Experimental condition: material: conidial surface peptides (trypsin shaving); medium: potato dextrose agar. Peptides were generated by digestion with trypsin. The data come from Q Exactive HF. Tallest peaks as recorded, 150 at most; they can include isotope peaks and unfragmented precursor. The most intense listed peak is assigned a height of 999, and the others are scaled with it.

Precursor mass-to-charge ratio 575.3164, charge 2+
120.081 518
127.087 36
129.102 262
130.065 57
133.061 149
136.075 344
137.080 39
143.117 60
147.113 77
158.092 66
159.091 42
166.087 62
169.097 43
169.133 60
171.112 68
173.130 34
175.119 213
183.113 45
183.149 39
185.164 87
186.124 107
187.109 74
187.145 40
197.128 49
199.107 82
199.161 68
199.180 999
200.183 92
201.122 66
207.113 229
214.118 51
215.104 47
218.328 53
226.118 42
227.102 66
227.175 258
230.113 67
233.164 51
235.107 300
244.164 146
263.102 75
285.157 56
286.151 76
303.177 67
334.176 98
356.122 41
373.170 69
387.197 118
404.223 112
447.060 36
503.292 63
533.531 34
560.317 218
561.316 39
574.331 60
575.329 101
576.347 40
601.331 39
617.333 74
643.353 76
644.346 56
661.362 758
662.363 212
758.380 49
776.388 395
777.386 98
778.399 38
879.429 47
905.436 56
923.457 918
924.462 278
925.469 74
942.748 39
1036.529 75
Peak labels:
  199.180 a2
  923.457 y8
  661.362 y6
  120.081 imm(F)
  776.388 y7
  235.107 int. FD-CO
  924.462 y8 isotope
  227.175 b2
  560.317 y5
  175.119 y1
  662.363 y6 isotope
  387.197 y3-NH3
  404.223 y3
  777.386 y7 isotope
  200.183 a2 isotope
  286.151 y2-NH3
  643.353 y6-H2O
  263.102 int. FD
  925.469 y8 2nd isotope
  373.170 int. DTGV
  303.177 y2
  230.113 int. TQ
  158.092 y1-NH3
  201.122 int. VT
  503.292 y4
  758.380 y7-H2O
  183.113 int. VT-H2O
  561.316 y5 isotope
  173.130 int. VT-CO
Likeliest peptide: IIFDTGVTQR
Confidence: 99%
Could also be: none found
Share of listed intensity explained: 65%
Cleavages seen: 8 of 9
Source protein: Multicopper oxidase abr1 (abr1, Q4WZB4)
Residues: 348-357
Observed mass: 1148.618 Da
Termini: one end was not made by the enzyme